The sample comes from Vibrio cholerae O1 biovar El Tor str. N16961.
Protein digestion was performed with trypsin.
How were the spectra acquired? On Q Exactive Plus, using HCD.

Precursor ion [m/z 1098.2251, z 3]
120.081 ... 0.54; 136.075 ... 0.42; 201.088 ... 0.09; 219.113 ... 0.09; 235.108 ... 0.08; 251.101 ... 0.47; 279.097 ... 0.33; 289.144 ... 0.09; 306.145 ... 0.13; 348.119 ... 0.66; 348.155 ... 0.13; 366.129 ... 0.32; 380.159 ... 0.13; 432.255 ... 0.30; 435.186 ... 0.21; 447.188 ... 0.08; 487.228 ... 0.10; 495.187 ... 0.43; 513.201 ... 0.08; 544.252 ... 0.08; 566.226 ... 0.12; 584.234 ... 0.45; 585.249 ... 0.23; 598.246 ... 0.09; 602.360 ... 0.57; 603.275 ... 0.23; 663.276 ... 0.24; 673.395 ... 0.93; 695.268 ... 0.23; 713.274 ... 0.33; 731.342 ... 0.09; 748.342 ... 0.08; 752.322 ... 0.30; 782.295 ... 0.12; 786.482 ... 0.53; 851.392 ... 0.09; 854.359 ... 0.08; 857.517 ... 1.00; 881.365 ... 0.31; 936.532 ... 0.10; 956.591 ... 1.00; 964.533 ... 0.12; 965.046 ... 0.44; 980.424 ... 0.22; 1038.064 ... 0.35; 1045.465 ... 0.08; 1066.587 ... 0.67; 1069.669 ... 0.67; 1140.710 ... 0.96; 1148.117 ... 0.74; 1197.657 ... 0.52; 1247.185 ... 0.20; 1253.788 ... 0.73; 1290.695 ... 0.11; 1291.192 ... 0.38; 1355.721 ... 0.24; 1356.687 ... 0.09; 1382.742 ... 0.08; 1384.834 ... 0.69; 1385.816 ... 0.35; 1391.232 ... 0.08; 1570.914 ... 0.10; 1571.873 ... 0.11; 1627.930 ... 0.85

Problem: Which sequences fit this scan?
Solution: DYSFAESVVYGFGSGVGWMLAIVALAGIREK [almost certain, 99%]

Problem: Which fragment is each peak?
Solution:
  432.255 y_3
  602.360 y_5
  673.395 y_6
  786.482 y_7
  857.517 y_8
  956.591 y_9
  1069.669 y_10
  1140.710 y_11
  1253.788 y_12
  1384.834 y_13
  1570.914 y_14
  1627.930 y_15
  964.533 y_19++
  1038.064 y_20++
  1066.587 y_21++
  1148.117 y_22++
  1197.657 y_23++
  1247.185 y_24++
  1290.695 y_25++
  279.097 b_2
  366.129 b_3
  513.201 b_4
  584.234 b_5
  713.274 b_6
  348.119 b_3-H2O
  495.187 b_4-H2O
  566.226 b_5-H2O
  695.268 b_6-H2O
  782.295 b_7-H2O
  881.365 b_8-H2O
  980.424 b_9-H2O
  251.101 a_2
  201.088 int AE
  219.113 int FA
  235.108 int SF
  306.145 int SFA
  348.155 int FAE
  435.186 int SFAE
  120.081 F immonium
  136.075 Y immonium

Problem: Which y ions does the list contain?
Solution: y3, y5, y6, y7, y8, y9, y10, y11, y12, y13, y14, y15, y19, y20, y21, y22, y23, y24 and y25.

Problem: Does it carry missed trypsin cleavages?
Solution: 1 missed, following R29.